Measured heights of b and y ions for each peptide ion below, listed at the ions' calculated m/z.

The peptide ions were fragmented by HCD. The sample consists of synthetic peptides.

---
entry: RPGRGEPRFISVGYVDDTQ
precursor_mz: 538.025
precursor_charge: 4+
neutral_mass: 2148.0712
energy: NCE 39
ions:
  893.971: 5  # b16(2+)
  836.458: 3  # b15(2+)
  786.923: 27  # b14(2+)
  705.392: 65  # b13(2+)
  676.881: 7  # b12(2+)
  653.348: 5  # b6
  634.659: 22  # b17(3+)
  627.347: 7  # b11(2+)
  596.316: 45  # b16(3+)
  583.831: 2  # b10(2+)
  557.974: 7  # b15(3+)
  524.951: 46  # b14(3+)
  524.305: 2  # b5
  470.597: 60  # b13(3+)
  467.284: 1  # b4
  453.754: 3  # b8(2+)
  451.590: 8  # b12(3+)
  418.567: 9  # b11(3+)
  389.556: 1  # b10(3+)
  351.862: 1  # b9(3+)
  327.178: 18  # b6(2+)
  311.183: 2  # b3
  302.839: 2  # b8(3+)
  254.161: 5  # b2
  248.124: 18  # y2
  234.146: 3  # b4(2+)
  147.076: 100  # y1

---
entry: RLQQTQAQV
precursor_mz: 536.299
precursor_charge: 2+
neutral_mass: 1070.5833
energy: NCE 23
ions:
  954.512: 25  # b8
  826.453: 95  # b7
  802.405: 2  # y7
  755.416: 100  # b6
  674.347: 4  # y6
  627.357: 26  # b5
  546.288: 6  # y5
  526.310: 30  # b4
  477.759: 40  # b8(2+)
  445.241: 4  # y4
  413.730: 98  # b7(2+)
  398.251: 19  # b3
  378.212: 38  # b6(2+)
  317.182: 17  # y3
  314.182: 6  # b5(2+)
  270.192: 5  # b2
  246.145: 34  # y2
  118.086: 8  # y1

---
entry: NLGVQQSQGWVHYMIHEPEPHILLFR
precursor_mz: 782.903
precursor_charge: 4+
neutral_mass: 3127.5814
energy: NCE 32
ions:
  1631.873: 3  # y13
  1500.832: 2  # y12
  1387.748: 11  # y11
  1309.160: 4  # y21(2+)
  1250.689: 21  # y10
  1245.131: 21  # y20(2+)
  1201.615: 4  # y19(2+)
  1137.586: 14  # y18(2+)
  1121.647: 88  # y9
  1109.075: 5  # y17(2+)
  1024.594: 4  # y8
  1016.035: 12  # y16(2+)
  1004.478: 4  # b17(2+)
  967.825: 7  # y24(3+)
  966.501: 26  # y15(2+)
  915.795: 4  # y22(3+)
  912.453: 3  # b9
  897.972: 12  # y14(2+)
  895.551: 39  # y7
  871.428: 2  # b15(2+)
  855.432: 3  # b8
  830.423: 11  # y20(3+)
  816.440: 7  # y13(2+)
  801.412: 3  # y19(3+)
  798.498: 4  # y6
  758.726: 6  # y18(3+)
  750.920: 5  # y12(2+)
  739.719: 2  # y17(3+)
  694.378: 16  # y11(2+)
  677.693: 3  # y16(3+)
  661.440: 16  # y5
  644.670: 7  # y15(3+)
  625.848: 4  # y10(2+)
  561.327: 23  # y9(2+)
  548.355: 16  # y4
  512.283: 2  # b5
  448.279: 43  # y7(2+)
  435.271: 6  # y3
  399.753: 7  # y6(2+)
  384.224: 11  # b4
  322.187: 6  # y2
  285.156: 76  # b3
  228.134: 100  # b2
  175.119: 12  # y1

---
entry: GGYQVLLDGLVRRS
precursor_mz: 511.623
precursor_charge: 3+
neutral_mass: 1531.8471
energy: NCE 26
ions:
  709.909: 8  # y12(2+)
  687.426: 1  # y6
  628.378: 67  # y11(2+)
  618.325: 2  # b6
  564.348: 100  # y10(2+)
  514.814: 78  # y9(2+)
  505.241: 6  # b5
  458.272: 21  # y8(2+)
  406.172: 8  # b4
  401.730: 7  # y7(2+)
  344.217: 13  # y6(2+)
  278.114: 10  # b3
  115.050: 2  # b2
  106.050: 1  # y1

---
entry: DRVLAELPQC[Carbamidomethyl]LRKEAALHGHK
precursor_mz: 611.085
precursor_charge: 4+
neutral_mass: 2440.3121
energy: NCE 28
ions:
  822.941: 100  # y14(2+)
  797.452: 36  # b7
  774.415: 11  # y13(2+)
  765.743: 7  # b20(3+)
  710.385: 14  # y12(2+)
  684.367: 70  # b6
  630.370: 2  # y11(2+)
  586.658: 7  # y15(3+)
  570.310: 2  # b14(3+)
  555.325: 11  # b5
  548.963: 68  # y14(3+)
  484.288: 5  # b4
  478.252: 5  # y4
  399.229: 2  # b7(2+)
  342.687: 5  # b6(2+)
  341.193: 2  # y3
  147.113: 7  # y1

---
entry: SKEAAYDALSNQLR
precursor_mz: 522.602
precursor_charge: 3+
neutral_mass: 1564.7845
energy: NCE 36
ions:
  916.485: 3  # y8
  836.378: 12  # b8
  801.458: 7  # y7
  765.341: 15  # b7
  730.421: 22  # y6
  650.314: 6  # b6
  617.337: 100  # y5
  530.305: 23  # y4
  487.251: 13  # b5
  416.262: 7  # y3
  416.214: 4  # b4
  383.174: 3  # b7(2+)
  345.177: 3  # b3
  288.203: 7  # y2
  216.134: 5  # b2
  175.119: 12  # y1

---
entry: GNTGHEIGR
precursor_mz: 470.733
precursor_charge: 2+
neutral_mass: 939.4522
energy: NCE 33
ions:
  769.395: 47  # y7
  668.347: 100  # y6
  611.326: 76  # y5
  596.242: 9  # b6
  474.267: 90  # y4
  467.200: 12  # b5
  442.223: 10  # y8(2+)
  385.201: 38  # y7(2+)
  345.224: 65  # y3
  334.677: 34  # y6(2+)
  306.167: 76  # y5(2+)
  273.119: 12  # b3
  232.140: 30  # y2
  175.119: 48  # y1
  172.072: 39  # b2

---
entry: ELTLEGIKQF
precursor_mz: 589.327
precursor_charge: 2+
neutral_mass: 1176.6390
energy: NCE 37
ions:
  935.520: 7  # y8
  721.388: 15  # y6
  643.330: 3  # b6
  592.345: 18  # y5
  422.240: 52  # y3
  344.182: 24  # b3
  294.145: 17  # y2
  243.134: 54  # b2
  166.086: 100  # y1